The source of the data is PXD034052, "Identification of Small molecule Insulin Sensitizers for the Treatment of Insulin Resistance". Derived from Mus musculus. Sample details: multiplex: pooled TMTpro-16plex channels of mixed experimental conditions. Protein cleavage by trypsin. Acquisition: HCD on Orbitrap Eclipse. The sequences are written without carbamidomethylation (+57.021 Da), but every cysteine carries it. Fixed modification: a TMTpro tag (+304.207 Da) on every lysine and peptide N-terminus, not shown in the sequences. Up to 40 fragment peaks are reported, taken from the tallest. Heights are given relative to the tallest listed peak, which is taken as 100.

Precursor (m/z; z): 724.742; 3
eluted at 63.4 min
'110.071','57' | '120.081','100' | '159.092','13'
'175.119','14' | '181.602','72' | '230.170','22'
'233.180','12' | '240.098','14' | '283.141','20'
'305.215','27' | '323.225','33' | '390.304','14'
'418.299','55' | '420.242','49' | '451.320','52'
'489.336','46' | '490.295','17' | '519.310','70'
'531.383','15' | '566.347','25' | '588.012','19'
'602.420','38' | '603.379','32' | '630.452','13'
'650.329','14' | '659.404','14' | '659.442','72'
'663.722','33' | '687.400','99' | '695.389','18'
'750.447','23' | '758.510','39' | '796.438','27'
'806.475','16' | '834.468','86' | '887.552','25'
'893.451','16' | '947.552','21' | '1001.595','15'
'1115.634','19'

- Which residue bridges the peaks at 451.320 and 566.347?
  The residue mass of aspartate (D) is 115.027, which matches the gap of 115.027.

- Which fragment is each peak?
  451.320 [y1 +K]; 566.347 [y2 +D]; 695.389 [y3 +E]; 796.438 [y4 +T]; 418.299 [b1 +L]; 489.336 [b2 +A]; 602.420 [b3 +I]; 659.442 [b4 +G]; 758.510 [b5 +V]; 887.552 [b6 +E]; 1001.595 [b8 +GG]; 390.304 [a1]; 120.081 [immonium F]; 305.215 [intact tag]

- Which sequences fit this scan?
  LAIGVEGGFDLTEDK (0.99)

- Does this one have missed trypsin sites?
  None.

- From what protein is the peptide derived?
  Ubiquitin carboxyl-terminal hydrolase 5 (Usp5, P56399), residues 99 to 113.

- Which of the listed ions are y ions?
  y1, y2, y3 and y4.

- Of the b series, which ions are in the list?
  b1, b2, b3, b4, b5, b6 and b8.